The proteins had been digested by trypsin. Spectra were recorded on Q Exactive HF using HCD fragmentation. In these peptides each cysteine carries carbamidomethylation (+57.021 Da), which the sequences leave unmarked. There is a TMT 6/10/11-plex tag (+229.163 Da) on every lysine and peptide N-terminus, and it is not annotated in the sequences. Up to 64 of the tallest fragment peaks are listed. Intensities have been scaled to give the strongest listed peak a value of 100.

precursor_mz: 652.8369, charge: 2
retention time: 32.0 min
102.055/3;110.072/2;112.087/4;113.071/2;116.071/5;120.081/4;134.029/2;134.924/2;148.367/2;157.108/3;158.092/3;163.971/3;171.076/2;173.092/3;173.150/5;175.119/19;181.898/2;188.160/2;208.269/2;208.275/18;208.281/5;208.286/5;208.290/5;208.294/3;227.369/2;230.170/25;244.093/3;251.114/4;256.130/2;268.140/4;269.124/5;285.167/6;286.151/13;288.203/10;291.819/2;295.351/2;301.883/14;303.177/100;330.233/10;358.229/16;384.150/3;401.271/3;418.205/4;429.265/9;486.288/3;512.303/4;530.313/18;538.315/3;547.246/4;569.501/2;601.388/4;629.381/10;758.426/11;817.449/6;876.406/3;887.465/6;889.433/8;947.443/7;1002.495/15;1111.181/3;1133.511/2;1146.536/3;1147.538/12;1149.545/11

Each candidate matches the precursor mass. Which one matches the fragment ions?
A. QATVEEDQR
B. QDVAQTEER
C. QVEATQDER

A, QATVEEDQR. The b and y ion matches total 13 for A, 3 for B and 5 for C.

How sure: confident
Peak identities: 102.055 imm E, 112.087 imm R-NH3, 157.108 y1-H2O, 158.092 y1-NH3, 173.092 int. AT, 175.119 y1, 230.170 intact tag, 244.093 int. DQ, 285.167 y2-H2O, 286.151 y2-NH3, 303.177 y2, 330.233 a1, 358.229 b1, 401.271 a2, 418.205 y3, 429.265 b2, 512.303 b3-H2O, 530.313 b3, 547.246 y4, 601.388 a4, 629.381 b4, 758.426 b5, 876.406 y7, 887.465 b6, 947.443 y8, 1002.495 b7